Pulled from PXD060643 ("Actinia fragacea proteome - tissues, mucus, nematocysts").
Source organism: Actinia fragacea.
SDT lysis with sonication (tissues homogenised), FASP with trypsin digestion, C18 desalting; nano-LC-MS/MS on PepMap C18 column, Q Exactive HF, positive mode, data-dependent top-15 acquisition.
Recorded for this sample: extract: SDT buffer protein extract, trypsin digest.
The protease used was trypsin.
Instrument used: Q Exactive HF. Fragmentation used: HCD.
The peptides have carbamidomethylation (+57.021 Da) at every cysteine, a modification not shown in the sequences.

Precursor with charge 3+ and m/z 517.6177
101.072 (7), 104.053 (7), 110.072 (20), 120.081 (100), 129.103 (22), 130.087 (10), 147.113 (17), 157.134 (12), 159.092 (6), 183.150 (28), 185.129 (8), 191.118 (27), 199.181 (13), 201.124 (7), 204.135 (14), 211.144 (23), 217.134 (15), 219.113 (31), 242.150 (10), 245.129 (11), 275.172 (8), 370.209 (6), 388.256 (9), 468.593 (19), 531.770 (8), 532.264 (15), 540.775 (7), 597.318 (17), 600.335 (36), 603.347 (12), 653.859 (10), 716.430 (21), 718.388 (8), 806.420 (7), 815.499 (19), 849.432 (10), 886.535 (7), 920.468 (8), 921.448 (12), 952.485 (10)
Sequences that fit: {"FPLIQNTHPDLAGK": "99%"}
Chemical formula: C71H111N19O20; Calculated monoisotopic mass: 1549.8253 Da; Share of listed intensity explained: 68%; Bond coverage: 10 of 13; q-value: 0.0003; From protein: Polyadenylate-binding protein (LOC116287372, A0A6P8H2S9); Termini: one end was not made by the enzyme
Fragment ions: 101.072: immonium Q, 110.072: immonium H, 120.081: immonium F, 129.103: y1-18, 130.087: y1-17, 147.113: y1, 157.134: internal LA-28, 183.150: internal PL-28, 185.129: internal LA, 204.135: y2, 211.144: internal PL, 217.134: a2, 242.150: internal IQ, 245.129: b2, 275.172: y3, 388.256: y4, 468.593: y13^3+, 531.770: y10-18^2+, 532.264: y10-17^2+, 540.775: y10^2+, 597.318: y11^2+, 600.335: y6, 653.859: y12^2+, 952.485: y9